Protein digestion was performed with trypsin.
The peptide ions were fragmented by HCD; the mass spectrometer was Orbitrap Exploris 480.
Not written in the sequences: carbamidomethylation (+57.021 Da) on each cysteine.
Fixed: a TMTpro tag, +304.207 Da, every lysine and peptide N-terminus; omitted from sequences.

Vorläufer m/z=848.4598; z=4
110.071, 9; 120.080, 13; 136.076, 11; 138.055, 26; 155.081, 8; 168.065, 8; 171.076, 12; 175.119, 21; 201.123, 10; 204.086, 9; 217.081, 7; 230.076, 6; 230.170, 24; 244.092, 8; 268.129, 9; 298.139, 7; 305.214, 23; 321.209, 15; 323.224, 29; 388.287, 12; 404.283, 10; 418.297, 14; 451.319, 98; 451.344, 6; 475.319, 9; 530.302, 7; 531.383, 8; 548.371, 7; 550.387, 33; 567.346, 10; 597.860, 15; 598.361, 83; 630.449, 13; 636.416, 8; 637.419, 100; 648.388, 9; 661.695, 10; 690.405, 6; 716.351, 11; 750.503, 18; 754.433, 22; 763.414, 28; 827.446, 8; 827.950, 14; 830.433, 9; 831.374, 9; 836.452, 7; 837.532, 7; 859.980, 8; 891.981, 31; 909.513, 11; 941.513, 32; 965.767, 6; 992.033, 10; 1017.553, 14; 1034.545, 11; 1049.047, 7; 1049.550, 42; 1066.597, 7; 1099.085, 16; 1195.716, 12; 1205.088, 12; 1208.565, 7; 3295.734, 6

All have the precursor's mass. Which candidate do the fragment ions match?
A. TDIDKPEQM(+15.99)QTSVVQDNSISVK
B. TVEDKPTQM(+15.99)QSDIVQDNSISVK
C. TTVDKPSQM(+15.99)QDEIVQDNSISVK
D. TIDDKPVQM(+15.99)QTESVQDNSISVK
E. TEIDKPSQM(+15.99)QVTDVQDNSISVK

It is E, TEIDKPSQM(+15.99)QVTDVQDNSISVK.

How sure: 99%
Marked peaks: 201.123 is internal-VT; 217.081 is internal-TD; 230.076 is internal-DN; 244.092 is internal-QD; 305.214 is intact tag; 451.319 is y1; 550.387 is y2; 598.361 is b5 2+; 637.419 is y3; 648.388 is b3; 690.405 is b7 2+; 750.503 is y4; 754.433 is b8 2+; 763.414 is b4; 827.950 is b9 2+; 837.532 is y5; 891.981 is b10 2+; 941.513 is b11 2+; 992.033 is b12 2+; 1049.550 is b13 2+; 1066.597 is y7; 1099.085 is b14 2+; 1195.716 is b5